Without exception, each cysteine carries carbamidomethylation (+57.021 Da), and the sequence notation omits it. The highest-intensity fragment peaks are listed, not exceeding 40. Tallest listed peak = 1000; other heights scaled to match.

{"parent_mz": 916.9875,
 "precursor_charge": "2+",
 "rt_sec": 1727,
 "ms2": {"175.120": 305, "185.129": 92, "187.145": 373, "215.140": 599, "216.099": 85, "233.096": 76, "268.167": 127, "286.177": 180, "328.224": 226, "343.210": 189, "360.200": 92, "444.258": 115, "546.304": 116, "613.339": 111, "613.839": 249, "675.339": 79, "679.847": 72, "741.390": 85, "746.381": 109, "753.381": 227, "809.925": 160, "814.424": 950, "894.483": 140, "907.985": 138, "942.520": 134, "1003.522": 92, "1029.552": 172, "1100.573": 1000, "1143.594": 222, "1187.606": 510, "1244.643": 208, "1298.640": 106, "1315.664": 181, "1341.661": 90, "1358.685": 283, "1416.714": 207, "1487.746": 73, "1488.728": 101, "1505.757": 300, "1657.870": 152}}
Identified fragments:
ion	m/z
y1 +R	175.120
y3 +PA	343.210
y4 +T	444.258
y7 +PSW	814.424
y8 +K	942.520
y9 +S	1029.552
y10 +N	1143.594
y11 +T	1244.643
y12 +N	1358.685
y12(2+)	679.847
y13 +F	1505.757
y13(2+)	753.381
y14(2+) +I	809.925
b2 +TL	215.140
b3 +I	328.224
y12-NH3	1341.661
y13-H2O	1487.746
y13-NH3	1488.728
a2	187.145
prec-H2O(2+)	907.985
int. NT	216.099
Match: TLIFNTNSKPSWTPAR - 0.99
PTMs: none | Elemental formula: C83H129N23O24 | Matched intensity: 58% | Stretches of unproven order: T1-L2, P10-W12, P14-A15

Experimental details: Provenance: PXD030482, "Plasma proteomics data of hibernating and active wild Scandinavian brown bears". This one is from Ursus arctos arctos. The sample: material: blood plasma (EDTA); extract: 50K MWCO filter permeate. Proteins were proteolysed with trypsin. Measured on Q Exactive HF (HCD).